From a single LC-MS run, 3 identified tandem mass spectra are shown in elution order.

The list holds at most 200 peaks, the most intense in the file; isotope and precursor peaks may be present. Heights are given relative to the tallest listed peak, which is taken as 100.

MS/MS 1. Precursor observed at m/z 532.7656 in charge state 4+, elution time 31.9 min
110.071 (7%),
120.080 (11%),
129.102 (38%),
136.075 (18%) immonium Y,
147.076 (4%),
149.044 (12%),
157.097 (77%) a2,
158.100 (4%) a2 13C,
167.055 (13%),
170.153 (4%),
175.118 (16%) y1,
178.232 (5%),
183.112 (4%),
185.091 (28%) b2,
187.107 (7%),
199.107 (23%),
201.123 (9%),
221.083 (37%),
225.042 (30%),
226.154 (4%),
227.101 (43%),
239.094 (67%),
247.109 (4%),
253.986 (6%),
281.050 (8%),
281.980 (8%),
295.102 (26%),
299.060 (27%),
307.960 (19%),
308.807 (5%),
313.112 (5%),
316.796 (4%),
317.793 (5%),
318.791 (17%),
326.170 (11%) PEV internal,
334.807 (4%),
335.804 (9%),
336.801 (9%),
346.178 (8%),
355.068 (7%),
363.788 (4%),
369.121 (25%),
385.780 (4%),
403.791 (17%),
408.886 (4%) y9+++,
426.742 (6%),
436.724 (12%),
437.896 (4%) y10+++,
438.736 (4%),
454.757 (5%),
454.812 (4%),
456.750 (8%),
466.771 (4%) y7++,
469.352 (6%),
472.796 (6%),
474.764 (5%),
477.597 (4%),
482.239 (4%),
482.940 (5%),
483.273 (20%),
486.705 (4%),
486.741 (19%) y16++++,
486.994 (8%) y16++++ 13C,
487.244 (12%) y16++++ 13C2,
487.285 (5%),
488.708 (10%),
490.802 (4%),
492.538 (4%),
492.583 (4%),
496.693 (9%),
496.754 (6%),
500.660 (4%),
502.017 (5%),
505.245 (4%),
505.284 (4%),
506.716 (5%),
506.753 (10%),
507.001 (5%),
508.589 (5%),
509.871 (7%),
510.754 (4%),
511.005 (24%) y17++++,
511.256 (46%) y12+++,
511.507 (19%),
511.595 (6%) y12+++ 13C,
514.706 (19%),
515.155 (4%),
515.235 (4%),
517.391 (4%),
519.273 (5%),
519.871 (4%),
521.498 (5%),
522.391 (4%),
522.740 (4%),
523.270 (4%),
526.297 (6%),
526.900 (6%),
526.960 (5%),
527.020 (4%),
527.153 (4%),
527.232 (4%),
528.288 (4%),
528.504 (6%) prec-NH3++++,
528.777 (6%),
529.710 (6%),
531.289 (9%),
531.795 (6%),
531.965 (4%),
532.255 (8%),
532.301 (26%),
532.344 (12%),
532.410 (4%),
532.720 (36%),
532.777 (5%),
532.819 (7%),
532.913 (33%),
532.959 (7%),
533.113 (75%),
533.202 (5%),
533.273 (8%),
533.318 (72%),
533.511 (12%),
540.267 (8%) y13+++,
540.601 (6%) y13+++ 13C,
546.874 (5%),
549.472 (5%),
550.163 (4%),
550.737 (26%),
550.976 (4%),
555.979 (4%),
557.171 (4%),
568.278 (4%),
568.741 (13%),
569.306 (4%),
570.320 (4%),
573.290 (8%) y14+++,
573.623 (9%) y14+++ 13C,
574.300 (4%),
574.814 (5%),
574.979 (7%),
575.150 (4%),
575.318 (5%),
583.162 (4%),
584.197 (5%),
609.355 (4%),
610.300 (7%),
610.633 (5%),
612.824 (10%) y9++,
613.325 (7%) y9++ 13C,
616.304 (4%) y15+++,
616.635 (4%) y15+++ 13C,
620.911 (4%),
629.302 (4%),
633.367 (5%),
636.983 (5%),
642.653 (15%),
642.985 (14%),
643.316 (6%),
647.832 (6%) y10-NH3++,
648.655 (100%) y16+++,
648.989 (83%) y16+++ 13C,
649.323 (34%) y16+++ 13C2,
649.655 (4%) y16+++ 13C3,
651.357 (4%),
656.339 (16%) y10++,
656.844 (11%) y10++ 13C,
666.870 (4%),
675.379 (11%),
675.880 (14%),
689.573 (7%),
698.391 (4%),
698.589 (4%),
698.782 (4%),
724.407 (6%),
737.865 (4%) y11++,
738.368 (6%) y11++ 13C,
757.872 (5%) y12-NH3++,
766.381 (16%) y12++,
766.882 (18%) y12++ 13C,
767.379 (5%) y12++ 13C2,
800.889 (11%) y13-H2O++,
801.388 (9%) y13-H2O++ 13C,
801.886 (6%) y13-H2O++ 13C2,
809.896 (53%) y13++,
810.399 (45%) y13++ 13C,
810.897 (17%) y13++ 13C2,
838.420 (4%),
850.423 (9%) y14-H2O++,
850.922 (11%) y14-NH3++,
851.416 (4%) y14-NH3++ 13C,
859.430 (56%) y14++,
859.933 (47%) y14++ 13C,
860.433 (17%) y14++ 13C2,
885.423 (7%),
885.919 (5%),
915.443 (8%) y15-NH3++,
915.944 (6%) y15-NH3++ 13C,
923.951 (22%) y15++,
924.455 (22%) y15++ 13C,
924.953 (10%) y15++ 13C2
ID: SPPEVSGYSYEKTERSRR, probability 90%
PTMs: none
Monoisotopic mass: 2127.0345 Da
Precursor mass error: -0.6 ppm
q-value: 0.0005
Protein's organism: Homo sapiens

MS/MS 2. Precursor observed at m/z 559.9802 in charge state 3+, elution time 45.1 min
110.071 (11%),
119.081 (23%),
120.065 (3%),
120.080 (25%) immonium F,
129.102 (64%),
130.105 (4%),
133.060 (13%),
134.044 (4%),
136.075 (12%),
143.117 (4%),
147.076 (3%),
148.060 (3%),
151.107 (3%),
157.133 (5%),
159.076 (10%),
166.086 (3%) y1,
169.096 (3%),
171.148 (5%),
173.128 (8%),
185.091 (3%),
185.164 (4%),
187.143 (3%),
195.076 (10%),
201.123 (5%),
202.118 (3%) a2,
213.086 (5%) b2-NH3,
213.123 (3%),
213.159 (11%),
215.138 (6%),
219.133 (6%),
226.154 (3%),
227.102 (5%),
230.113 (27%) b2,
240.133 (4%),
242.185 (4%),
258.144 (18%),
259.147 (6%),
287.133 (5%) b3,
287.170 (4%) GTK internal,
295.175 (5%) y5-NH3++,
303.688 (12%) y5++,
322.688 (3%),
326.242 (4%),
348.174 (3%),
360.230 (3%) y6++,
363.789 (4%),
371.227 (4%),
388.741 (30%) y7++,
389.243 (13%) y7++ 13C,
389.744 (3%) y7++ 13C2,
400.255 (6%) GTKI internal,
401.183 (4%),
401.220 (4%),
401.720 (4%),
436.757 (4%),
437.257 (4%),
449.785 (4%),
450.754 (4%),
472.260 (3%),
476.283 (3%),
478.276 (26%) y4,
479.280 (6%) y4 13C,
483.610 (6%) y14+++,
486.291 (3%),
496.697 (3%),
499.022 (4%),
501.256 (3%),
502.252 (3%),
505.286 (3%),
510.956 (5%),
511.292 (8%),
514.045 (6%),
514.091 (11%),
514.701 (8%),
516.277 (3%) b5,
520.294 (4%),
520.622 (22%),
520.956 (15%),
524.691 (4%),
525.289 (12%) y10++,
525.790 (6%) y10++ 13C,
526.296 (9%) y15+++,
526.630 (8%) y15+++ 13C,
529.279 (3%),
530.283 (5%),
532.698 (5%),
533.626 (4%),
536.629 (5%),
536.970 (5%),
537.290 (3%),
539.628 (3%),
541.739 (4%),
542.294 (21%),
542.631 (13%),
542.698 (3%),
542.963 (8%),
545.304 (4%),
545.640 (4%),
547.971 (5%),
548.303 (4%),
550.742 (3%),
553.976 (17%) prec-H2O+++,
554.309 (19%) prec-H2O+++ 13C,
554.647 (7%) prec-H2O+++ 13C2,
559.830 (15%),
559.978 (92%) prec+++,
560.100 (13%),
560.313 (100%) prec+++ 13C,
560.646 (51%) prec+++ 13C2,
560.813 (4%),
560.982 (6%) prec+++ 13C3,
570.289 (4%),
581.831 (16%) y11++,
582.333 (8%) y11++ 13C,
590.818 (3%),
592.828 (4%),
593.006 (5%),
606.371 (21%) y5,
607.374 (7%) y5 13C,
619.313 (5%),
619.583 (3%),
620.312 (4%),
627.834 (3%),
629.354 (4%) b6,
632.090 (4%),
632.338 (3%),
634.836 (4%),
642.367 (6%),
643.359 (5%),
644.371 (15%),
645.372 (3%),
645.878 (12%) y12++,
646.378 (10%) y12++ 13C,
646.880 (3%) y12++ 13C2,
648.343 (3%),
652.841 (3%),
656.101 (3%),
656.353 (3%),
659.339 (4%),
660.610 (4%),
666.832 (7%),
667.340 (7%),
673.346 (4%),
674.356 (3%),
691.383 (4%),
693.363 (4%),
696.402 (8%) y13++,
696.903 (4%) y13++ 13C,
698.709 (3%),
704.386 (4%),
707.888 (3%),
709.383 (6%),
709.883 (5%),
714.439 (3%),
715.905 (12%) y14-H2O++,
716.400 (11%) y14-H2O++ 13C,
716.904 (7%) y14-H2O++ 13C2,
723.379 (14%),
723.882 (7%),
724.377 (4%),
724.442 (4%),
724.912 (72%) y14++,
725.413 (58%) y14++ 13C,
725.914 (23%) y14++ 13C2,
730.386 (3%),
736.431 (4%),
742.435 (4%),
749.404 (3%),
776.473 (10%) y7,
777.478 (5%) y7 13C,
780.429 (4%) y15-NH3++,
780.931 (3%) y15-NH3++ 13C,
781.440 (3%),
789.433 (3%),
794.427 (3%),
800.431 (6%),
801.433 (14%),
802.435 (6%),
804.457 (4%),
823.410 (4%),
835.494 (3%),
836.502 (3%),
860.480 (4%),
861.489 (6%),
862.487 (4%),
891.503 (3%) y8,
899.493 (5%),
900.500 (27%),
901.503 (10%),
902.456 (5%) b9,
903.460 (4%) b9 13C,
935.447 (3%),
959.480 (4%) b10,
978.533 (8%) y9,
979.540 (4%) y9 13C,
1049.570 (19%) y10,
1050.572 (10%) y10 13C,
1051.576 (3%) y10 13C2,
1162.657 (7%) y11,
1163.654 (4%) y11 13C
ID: TQGTKIASDGLKGRVF, probability 99%
PTMs: none
Monoisotopic mass: 1676.9210 Da
Precursor mass error: -1.3 ppm
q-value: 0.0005
Protein's organism: Homo sapiens

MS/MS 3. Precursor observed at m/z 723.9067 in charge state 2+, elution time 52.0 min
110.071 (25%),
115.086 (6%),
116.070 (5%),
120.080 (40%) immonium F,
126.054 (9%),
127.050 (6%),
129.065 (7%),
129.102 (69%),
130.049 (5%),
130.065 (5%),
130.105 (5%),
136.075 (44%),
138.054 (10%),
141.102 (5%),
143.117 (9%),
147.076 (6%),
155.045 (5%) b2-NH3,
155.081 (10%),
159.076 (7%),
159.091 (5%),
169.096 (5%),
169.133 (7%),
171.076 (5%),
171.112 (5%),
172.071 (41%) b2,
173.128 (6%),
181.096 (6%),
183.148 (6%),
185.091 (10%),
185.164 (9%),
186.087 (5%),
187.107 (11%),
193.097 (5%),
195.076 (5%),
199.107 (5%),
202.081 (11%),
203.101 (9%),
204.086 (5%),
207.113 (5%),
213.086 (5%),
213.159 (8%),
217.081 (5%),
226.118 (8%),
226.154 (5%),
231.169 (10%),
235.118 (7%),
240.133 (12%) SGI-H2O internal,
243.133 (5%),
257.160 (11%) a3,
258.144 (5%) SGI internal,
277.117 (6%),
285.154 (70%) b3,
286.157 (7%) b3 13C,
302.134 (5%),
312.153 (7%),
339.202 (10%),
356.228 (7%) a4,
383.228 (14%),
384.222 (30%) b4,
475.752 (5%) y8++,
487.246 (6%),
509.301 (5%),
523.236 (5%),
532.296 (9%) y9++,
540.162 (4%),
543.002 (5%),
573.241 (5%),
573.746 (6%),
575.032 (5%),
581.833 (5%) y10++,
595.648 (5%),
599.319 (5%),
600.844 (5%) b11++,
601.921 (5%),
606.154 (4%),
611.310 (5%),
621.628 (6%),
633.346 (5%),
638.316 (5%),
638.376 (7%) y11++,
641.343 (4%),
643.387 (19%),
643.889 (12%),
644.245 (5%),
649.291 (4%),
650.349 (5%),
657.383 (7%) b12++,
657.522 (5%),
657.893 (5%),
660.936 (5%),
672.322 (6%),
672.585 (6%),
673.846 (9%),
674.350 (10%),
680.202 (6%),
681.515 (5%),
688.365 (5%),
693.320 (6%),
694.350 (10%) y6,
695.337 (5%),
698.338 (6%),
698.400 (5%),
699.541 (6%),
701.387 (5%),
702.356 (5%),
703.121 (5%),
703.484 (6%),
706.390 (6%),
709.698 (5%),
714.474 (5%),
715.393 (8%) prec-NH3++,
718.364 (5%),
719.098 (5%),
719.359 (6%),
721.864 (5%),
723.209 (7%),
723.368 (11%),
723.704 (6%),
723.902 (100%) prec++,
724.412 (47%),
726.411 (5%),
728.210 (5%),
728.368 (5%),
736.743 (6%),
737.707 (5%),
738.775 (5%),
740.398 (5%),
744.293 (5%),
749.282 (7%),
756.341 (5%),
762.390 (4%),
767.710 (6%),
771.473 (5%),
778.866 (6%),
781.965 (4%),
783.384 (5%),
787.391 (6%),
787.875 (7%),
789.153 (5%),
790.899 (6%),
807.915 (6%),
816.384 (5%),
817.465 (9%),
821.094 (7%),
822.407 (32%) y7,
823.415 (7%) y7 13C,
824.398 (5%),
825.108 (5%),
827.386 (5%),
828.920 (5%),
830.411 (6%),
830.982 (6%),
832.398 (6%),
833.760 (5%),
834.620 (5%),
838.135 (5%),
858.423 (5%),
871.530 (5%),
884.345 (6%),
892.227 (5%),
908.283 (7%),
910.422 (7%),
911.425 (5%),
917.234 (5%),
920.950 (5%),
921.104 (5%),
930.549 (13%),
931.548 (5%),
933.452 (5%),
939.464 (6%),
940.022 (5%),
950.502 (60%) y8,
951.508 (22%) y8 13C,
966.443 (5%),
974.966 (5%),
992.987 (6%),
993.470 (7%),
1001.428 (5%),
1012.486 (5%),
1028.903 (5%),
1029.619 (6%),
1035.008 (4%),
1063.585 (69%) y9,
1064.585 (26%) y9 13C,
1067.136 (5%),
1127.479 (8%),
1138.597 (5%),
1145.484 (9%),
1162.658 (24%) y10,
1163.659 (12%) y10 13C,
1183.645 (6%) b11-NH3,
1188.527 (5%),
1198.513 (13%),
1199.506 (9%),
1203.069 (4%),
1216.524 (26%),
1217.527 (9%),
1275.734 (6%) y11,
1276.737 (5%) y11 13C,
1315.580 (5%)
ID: GNLVIKQRFSGID, probability 99%
PTMs: none
Monoisotopic mass: 1445.7991 Da
Precursor mass error: -0.1 ppm
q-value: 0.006
Protein's organism: Homo sapiens

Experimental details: The sample was taken from Homo sapiens. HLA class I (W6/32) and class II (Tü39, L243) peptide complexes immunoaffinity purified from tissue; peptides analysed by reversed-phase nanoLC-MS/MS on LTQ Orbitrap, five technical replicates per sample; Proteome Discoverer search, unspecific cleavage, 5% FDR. Experimental condition: material: tumor tissue; clinical group: clear cell renal cell carcinoma; extract: HLA class II peptides (Tü39 and L243 immunoprecipitation). Digestion: none; peptides measured without protease treatment. Instrument: LTQ Orbitrap, HCD.